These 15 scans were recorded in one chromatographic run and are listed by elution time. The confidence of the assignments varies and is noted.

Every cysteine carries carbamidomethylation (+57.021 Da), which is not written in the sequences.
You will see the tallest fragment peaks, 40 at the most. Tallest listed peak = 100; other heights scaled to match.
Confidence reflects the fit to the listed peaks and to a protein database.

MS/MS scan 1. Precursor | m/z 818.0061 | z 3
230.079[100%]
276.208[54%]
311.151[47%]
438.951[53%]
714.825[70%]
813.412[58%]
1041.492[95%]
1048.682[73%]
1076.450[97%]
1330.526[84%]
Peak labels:
| m/z | ion |
|---|---|
| 230.079 | b3 |
| 1041.492 | y10 |
Top hit: GGDAYNEDSDEEQHGGHHGQGVR as its M+1 isotope, 0.50 or GGDAYNEDSDEEQ[Deamidated]HGGHHGQGVR, 0.05
The 1 Da shift has two readings: isotope or deamidation.

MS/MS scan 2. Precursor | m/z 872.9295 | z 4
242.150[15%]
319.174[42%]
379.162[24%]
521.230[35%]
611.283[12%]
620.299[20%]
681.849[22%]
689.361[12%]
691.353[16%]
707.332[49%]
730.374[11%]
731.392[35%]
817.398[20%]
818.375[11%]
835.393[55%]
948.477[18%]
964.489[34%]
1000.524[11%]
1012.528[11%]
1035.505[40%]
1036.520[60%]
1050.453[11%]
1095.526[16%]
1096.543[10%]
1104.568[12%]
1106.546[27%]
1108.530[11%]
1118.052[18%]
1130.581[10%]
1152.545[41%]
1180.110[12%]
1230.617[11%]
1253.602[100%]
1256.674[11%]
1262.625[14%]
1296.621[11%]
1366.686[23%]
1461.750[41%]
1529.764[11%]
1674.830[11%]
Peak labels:
| m/z | ion |
|---|---|
| 242.150 | b2 |
| 319.174 | y3 |
| 521.230 | y5 |
| 611.283 | int(PLNDNG) |
| 620.299 | y6 |
| 681.849 | b12 2+ |
| 691.353 | b19 3+ |
| 707.332 | y7 |
| 731.392 | b13 2+ |
| 818.375 | y8-NH3 |
| 835.393 | y8 |
| 948.477 | y9 |
| 1035.505 | y10 |
| 1036.520 | b19 2+ |
| 1106.546 | y11 |
| 1118.052 | b20 2+ |
| 1253.602 | y12 |
| 1461.750 | b13 |
Top hit: IQAVYHVTQHANVPLNDNGYFASLQSVSDGSR as its M+1 isotope, 0.85
Share of listed intensity explained: 64%
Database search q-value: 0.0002

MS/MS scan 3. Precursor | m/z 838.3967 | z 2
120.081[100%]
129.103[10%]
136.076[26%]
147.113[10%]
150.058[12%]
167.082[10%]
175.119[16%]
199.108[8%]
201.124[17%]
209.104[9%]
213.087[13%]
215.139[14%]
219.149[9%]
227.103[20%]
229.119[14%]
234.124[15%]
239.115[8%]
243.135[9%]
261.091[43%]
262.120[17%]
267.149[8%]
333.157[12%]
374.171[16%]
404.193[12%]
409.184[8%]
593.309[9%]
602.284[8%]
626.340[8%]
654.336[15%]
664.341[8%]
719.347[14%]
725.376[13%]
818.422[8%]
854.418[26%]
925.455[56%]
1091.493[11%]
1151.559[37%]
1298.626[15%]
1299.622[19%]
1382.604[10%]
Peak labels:
| m/z | ion |
|---|---|
| 120.081 | immonium F |
| 150.058 | y1 |
| 199.108 | int(PE-CO) |
| 201.124 | int(VE-CO) |
| 209.104 | int(HA) |
| 227.103 | int(PE) |
| 229.119 | int(VE) |
| 234.124 | a2 |
| 261.091 | y2-H2O |
| 262.120 | b2 |
| 333.157 | b3 |
| 374.171 | int(PEF) |
| 404.193 | b4 |
| 409.184 | int(HAEA) |
| 602.284 | int(PEFVE) |
| 626.340 | a6 |
| 654.336 | b6 |
| 725.376 | b7 |
| 854.418 | b8 |
| 925.455 | b9 |
| 1151.559 | b11 |
| 1298.626 | b12 |
| 1299.622 | b12 iso1 |
Top hit: NFAAIHAEAPEFVEM, 0.99
Precursor error: +4.6 ppm
Share of listed intensity explained: 72%
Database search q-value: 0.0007
Termini: one end was not made by the enzyme

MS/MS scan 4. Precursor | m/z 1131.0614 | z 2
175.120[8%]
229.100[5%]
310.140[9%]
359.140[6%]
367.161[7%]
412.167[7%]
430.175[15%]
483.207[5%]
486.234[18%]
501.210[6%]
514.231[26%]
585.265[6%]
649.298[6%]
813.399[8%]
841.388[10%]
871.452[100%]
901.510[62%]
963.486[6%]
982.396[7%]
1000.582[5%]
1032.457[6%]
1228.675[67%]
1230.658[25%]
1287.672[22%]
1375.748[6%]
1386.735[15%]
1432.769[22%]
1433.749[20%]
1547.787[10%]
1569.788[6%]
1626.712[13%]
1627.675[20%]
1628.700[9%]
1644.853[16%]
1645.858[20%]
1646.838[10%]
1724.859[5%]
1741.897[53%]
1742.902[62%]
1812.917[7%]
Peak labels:
| m/z | ion |
|---|---|
| 175.120 | y1 |
| 229.100 | int(PM) |
| 310.140 | int(PPD) |
| 367.161 | int(PPDG) |
| 430.175 | b5-H2O |
| 501.210 | b6-H2O |
| 514.231 | int(PPDGF) |
| 871.452 | y17 2+ |
| 901.510 | y9 |
| 963.486 | y19-H2O 2+ |
| 1000.582 | y10 |
| 1032.457 | b11 |
| 1228.675 | y12 |
| 1375.748 | y13 |
| 1432.769 | y14 |
| 1547.787 | y15 |
| 1644.853 | y16 |
| 1645.858 | y16 iso1 |
| 1724.859 | y17-NH3 |
| 1741.897 | y17 |
| 1742.902 | y17 iso1 |
| 1812.917 | y18 |
Top hit: ASASMAPPDGFPMVPSASSALIR as its M+1 isotope, 0.90
Share of listed intensity explained: 71%
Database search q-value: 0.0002

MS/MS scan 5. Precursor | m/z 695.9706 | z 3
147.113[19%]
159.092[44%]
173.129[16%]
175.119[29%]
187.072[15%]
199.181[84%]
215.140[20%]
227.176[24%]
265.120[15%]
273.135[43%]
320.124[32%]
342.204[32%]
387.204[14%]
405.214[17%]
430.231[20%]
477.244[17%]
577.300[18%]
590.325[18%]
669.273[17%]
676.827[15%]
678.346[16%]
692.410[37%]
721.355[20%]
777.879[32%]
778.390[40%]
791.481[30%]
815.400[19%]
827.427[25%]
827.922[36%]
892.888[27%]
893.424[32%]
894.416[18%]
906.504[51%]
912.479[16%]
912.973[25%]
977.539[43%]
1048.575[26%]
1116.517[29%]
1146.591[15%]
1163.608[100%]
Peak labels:
| m/z | ion |
|---|---|
| 147.113 | y1 |
| 159.092 | immonium W |
| 273.135 | a2 |
| 430.231 | y4 |
| 577.300 | y5 |
| 676.827 | y11 2+ |
| 678.346 | y6 |
| 815.400 | y7 |
| 892.888 | y15 2+ |
| 1116.517 | y9 |
Top hit: NWDDMAHVWDHTFGPEK as its M+1 isotope, 0.95
Share of listed intensity explained: 22%
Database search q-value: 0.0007

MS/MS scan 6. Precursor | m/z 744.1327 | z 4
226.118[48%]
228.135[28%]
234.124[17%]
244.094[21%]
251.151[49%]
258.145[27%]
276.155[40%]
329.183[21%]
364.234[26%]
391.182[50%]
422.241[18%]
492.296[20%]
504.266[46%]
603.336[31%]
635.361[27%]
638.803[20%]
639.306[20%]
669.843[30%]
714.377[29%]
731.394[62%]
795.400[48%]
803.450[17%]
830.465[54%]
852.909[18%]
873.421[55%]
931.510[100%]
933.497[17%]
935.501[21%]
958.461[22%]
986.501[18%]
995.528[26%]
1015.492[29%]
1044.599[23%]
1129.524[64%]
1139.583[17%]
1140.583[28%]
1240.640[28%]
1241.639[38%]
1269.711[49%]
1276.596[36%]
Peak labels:
| m/z | ion |
|---|---|
| 226.118 | int(PGA) |
| 228.135 | int(VQ) |
| 244.094 | int(NE) |
| 251.151 | b2 |
| 258.145 | y2-H2O |
| 276.155 | y2 |
| 329.183 | int(IQS) |
| 364.234 | b3 |
| 391.182 | y3 |
| 492.296 | b4 |
| 504.266 | y4 |
| 603.336 | y5 |
| 635.361 | y12 2+ |
| 638.803 | b11 2+ |
| 639.306 | b11 2+ iso1 |
| 714.377 | y6-NH3 |
| 731.394 | y6 |
| 795.400 | b7 |
| 830.465 | y7 |
| 931.510 | y8 |
| 958.461 | b8 |
| 1015.492 | b9 |
| 1044.599 | y9 |
| 1129.524 | b10 |
| 1269.711 | y12 |
| 1276.596 | b11 |
Top hit: LHIQSTDYGNFLANEPGAITVQVIDEK as its M+1 isotope, 0.95
Share of listed intensity explained: 74%
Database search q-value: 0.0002

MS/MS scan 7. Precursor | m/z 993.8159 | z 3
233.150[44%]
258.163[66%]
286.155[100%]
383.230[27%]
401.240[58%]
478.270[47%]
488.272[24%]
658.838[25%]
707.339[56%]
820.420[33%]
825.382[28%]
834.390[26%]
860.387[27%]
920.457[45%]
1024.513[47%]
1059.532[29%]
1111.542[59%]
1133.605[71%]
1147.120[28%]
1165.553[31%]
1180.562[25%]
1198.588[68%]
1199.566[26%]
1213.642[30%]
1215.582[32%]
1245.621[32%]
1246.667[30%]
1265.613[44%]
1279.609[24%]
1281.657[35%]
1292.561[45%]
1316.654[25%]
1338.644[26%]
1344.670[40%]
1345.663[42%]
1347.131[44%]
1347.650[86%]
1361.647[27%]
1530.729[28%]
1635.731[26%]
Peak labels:
| m/z | ion |
|---|---|
| 258.163 | a2 |
| 286.155 | b2 |
| 478.270 | y4 |
| 707.339 | y6 |
| 820.420 | y7 |
| 920.457 | b7 |
| 1024.513 | y9 |
| 1111.542 | y10 |
| 1165.553 | y20 2+ |
| 1180.562 | y11-H2O |
| 1198.588 | y11 |
| 1213.642 | b10 |
| 1265.613 | y22 2+ |
| 1338.644 | y23-NH3 2+ |
| 1344.670 | b11 |
| 1345.663 | b11 iso1 |
| 1347.131 | y23 2+ |
| 1361.647 | y12 |
| 1530.729 | b12 |
Top hit: VWYTVDRPPVMWSYSSGFINDSMIK as its M+1 isotope, 0.99
Share of listed intensity explained: 53%
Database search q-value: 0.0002

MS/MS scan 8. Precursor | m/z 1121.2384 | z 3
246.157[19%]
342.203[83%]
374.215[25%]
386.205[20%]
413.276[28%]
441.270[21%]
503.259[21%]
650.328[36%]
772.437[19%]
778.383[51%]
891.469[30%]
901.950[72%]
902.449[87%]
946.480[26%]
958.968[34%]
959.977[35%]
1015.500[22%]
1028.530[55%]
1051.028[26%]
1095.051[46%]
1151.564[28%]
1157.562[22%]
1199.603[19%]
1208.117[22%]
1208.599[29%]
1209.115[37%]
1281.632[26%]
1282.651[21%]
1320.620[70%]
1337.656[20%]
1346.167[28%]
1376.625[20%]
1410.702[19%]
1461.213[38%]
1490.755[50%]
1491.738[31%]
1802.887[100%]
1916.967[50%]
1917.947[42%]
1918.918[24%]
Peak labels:
| m/z | ion |
|---|---|
| 246.157 | y2 |
| 342.203 | b3 |
| 374.215 | y3 |
| 386.205 | int(LNSA) |
| 413.276 | a4 |
| 441.270 | b4 |
| 503.259 | y4 |
| 650.328 | y5 |
| 778.383 | y6 |
| 891.469 | y7 |
| 901.950 | y15 2+ |
| 902.449 | y15 2+ iso1 |
| 946.480 | b8 |
| 958.968 | y16 2+ |
| 1015.500 | y17 2+ |
| 1028.530 | y8 |
| 1051.028 | y18 2+ |
| 1151.564 | y20 2+ |
| 1157.562 | y9 |
| 1199.603 | y21-NH3 2+ |
| 1208.117 | y21 2+ |
| 1281.632 | y22 2+ |
| 1320.620 | y10 |
| 1490.755 | y12 |
| 1802.887 | y15 |
Top hit: IIDVTEQFLNSAINPSQGIYEHLQFEQAR as its M+1 isotope, 0.70 or IIDVTEQ[Deamidated]FLNSAINPSQGIYEHLQFEQAR, 0.25 or IIDVTEQFLN[Deamidated]SAINPSQGIYEHLQFEQAR, 0.05
The 1 Da shift has two readings: isotope or deamidation.

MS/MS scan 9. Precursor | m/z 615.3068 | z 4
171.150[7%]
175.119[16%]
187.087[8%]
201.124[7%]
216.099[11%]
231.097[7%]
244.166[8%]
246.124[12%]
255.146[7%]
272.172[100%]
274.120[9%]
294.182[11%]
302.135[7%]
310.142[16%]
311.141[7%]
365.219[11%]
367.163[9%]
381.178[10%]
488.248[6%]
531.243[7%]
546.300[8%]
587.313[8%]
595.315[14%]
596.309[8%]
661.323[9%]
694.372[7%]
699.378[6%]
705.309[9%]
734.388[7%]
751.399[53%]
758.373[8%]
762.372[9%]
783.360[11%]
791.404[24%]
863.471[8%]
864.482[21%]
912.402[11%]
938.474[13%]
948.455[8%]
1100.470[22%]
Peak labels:
| m/z | ion |
|---|---|
| 246.124 | a2 |
| 274.120 | b2 |
| 294.182 | y2 |
| 302.135 | int(TEA) |
| 310.142 | int(PPD) |
| 365.219 | y3 |
| 367.163 | int(GPPD) |
| 381.178 | int(PPDA) |
| 595.315 | y5 |
| 694.372 | y6 |
| 699.378 | y14-NH3 2+ |
| 705.309 | b12 2+ |
| 751.399 | y7 |
| 783.360 | b6 |
| 864.482 | y8 |
| 912.402 | b7 |
| 1100.470 | b9 |
Top hit: SWWSHVEMGPPDAILGVTEAFK as its M+1 isotope, 0.99
Share of listed intensity explained: 44%
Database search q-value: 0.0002

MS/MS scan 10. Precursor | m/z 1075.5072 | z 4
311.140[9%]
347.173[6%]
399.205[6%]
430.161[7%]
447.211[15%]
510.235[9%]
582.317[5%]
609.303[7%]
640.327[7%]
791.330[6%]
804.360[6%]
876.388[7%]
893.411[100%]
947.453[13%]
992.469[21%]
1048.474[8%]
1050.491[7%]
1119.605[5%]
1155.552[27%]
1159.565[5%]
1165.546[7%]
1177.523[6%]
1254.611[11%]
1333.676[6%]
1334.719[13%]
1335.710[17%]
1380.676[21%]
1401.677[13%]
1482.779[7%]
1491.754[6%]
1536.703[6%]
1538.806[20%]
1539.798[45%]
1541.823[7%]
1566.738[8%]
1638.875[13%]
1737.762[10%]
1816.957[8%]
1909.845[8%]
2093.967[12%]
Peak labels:
| m/z | ion |
|---|---|
| 430.161 | b4 |
| 447.211 | y7 2+ |
| 876.388 | y7-NH3 |
| 893.411 | y7 |
| 947.453 | b8 |
| 992.469 | y8 |
| 1155.552 | y9 |
| 1254.611 | y10 |
| 1401.677 | y11 |
| 1737.762 | b16 |
| 2093.967 | b19 |
Top hit: NADELFTRPDFSAASDIGWPDSFNSGVFVYVPNNETYR as its M+1 isotope, 0.55

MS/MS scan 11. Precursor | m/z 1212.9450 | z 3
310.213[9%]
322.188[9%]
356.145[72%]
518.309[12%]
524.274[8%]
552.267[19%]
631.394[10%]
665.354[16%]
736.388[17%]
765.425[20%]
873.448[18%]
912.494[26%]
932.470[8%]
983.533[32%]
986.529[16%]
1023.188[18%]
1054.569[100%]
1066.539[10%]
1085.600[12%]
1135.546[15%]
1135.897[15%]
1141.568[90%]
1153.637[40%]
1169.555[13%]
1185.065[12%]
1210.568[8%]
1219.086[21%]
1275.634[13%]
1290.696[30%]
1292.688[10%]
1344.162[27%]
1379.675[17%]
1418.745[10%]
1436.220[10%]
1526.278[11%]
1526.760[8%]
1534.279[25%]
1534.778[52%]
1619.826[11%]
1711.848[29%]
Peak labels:
| m/z | ion |
|---|---|
| 310.213 | int(PVL) |
| 322.188 | int(LAH) |
| 356.145 | int(PEE) |
| 518.309 | int(PVLAH) |
| 552.267 | b5-H2O |
| 631.394 | int(PVLAHI) |
| 665.354 | int(PEEPVL) |
| 765.425 | y6 |
| 912.494 | y7 |
| 983.533 | y8 |
| 1054.569 | y9 |
| 1141.568 | y30 3+ |
| 1153.637 | y10 |
| 1169.555 | y20 2+ |
| 1210.568 | y21-NH3 2+ |
| 1219.086 | y21 2+ |
| 1275.634 | y22 2+ |
| 1290.696 | y11 |
| 1344.162 | y23 2+ |
| 1379.675 | y24 2+ |
| 1418.745 | y12 |
| 1436.220 | y25 2+ |
| 1534.279 | y27 2+ |
| 1534.778 | y27 2+ iso1 |
| 1619.826 | y14 |
| 1711.848 | y30 2+ |
Top hit: TIPEEPVLAHIVSQMENESNQHVAAFTYNVLR, 0.99
Precursor error: +2.5 ppm
Share of listed intensity explained: 80%
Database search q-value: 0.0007
Termini: one end was not made by the enzyme

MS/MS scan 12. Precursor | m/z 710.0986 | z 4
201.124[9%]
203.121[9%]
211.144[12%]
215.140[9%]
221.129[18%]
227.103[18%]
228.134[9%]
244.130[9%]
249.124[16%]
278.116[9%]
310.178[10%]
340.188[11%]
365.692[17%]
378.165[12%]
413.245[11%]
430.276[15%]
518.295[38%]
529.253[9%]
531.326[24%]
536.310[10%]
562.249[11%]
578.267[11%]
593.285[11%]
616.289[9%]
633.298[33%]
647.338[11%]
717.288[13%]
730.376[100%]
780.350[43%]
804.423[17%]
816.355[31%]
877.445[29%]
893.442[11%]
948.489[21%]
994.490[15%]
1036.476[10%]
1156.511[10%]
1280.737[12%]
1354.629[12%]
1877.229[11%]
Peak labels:
| m/z | ion |
|---|---|
| 203.121 | a2 |
| 215.140 | int(LT) |
| 227.103 | int(PE) |
| 340.188 | int(PEI) |
| 365.692 | y6 2+ |
| 518.295 | y4 |
| 616.289 | y5-NH3 |
| 717.288 | b6 |
| 730.376 | y6 |
| 816.355 | b7 |
| 877.445 | y7 |
| 948.489 | y8 |
| 1354.629 | y11 |
Top hit: MVDEQNVPEILTLYDQAFPDLTER as its M+1 isotope, 0.90
Share of listed intensity explained: 46%
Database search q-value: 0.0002

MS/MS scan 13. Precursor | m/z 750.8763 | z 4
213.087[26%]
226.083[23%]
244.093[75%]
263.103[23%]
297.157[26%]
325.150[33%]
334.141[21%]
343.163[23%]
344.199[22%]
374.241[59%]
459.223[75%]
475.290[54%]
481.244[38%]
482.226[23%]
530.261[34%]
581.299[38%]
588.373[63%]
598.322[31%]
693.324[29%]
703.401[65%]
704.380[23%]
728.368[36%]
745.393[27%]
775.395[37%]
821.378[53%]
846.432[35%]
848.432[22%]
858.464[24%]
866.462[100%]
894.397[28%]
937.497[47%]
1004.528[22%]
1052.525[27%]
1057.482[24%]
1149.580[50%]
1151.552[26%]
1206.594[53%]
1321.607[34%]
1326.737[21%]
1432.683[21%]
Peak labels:
| m/z | ion |
|---|---|
| 213.087 | int(PD) |
| 226.083 | b2-H2O |
| 244.093 | b2 |
| 263.103 | int(FD) |
| 325.150 | b3-H2O |
| 334.141 | int(FDA) |
| 343.163 | b3 |
| 344.199 | int(PVF) |
| 374.241 | y4 |
| 459.223 | int(PVFD) |
| 475.290 | y5 |
| 481.244 | b5-H2O |
| 482.226 | b5-NH3 |
| 530.261 | int(PVFDA) |
| 581.299 | b6-NH3 |
| 588.373 | y6 |
| 598.322 | b6 |
| 693.324 | int(PVFDAY) |
| 703.401 | y7 |
| 728.368 | b7-NH3 |
| 745.393 | b7 |
| 858.464 | b8 |
| 866.462 | y8 |
| 937.497 | y9 |
| 1052.525 | y10 |
| 1149.580 | y11 |
| 1206.594 | y12 |
| 1321.607 | y13 |
| 1432.683 | y14-NH3 |
Top hit: ENVVGVFLPVFDAYQDGPDAYDLTGLGK as its M+1 isotope, 0.99
Share of listed intensity explained: 79%
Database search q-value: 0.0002

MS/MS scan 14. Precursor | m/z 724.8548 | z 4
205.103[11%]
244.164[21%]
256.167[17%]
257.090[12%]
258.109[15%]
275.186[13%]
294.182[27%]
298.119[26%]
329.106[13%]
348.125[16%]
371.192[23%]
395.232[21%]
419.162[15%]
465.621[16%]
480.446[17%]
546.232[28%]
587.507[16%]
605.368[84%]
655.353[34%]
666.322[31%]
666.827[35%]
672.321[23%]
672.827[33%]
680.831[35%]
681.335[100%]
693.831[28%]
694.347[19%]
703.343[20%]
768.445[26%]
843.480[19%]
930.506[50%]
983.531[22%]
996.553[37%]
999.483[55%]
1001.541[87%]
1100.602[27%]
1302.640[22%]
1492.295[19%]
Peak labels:
| m/z | ion |
|---|---|
| 256.167 | int(ALA) |
| 258.109 | int(AAD) |
| 294.182 | y2 |
| 298.119 | b2-H2O |
| 348.125 | int(TMD) |
| 371.192 | int(LAAD) |
| 395.232 | y3 |
| 419.162 | int(TMDA) |
| 546.232 | b4-H2O |
| 605.368 | y5 |
| 843.480 | y7 |
| 930.506 | y8 |
| 983.531 | y9-H2O |
| 1001.541 | y9 |
| 1100.602 | y10 |
Top hit: EWFTMDALWSALAADSVASTHPLTFK as its M+1 isotope, 0.90
Share of listed intensity explained: 43%
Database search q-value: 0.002

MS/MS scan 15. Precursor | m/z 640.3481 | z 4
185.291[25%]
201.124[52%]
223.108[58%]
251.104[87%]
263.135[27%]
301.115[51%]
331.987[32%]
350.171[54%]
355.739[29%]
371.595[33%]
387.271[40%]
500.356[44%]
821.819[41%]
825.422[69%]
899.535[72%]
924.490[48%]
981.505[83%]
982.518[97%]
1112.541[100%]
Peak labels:
| m/z | ion |
|---|---|
| 201.124 | b2 |
| 301.115 | int(GNE) |
| 350.171 | int(SYV) |
| 825.422 | y7 |
| 924.490 | y8 |
| 981.505 | y9 |
| 1112.541 | y10 |
Top hit: TVGNEIALALLSYVMGVDNAHQLK as its M+2 isotope, 0.60

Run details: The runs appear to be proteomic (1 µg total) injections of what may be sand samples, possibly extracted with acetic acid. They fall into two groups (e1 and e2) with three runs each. Cleaved with trypsin. These are HCD spectra.